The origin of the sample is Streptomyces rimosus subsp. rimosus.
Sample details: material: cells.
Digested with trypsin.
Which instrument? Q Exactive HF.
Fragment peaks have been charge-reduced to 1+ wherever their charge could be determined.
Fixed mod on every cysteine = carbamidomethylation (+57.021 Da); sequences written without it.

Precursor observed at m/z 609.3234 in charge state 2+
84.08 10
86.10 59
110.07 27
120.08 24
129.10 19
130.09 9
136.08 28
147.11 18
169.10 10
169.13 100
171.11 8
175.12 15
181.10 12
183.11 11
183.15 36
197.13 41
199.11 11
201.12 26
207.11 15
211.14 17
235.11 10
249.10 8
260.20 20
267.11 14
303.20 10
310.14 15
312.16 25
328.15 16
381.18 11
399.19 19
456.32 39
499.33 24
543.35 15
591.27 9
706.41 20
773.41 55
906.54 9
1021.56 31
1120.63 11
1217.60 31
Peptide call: EVDFEVPVVGK [90%]
Mods: none
Molecular formula: C56H88N12O18
Error: -1.4 ppm
Matched intensity: 16%
Backbone bonds with an ion: 3 of 10
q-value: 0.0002
Source protein: Succinate dehydrogenase/fumarate reductase iron-sulfur subunit (SRIMR7_20700, A0ABY3Z488)
Organism: Streptomyces rimosus
Observed mass: 1216.632 Da
Ion assignments: immonium K-NH3 (84.08), immonium F (120.08), y1-H2O (129.10), y1-NH3 (130.09), y1 (147.11), a2 (201.12), y3 (303.20), y5 (499.33)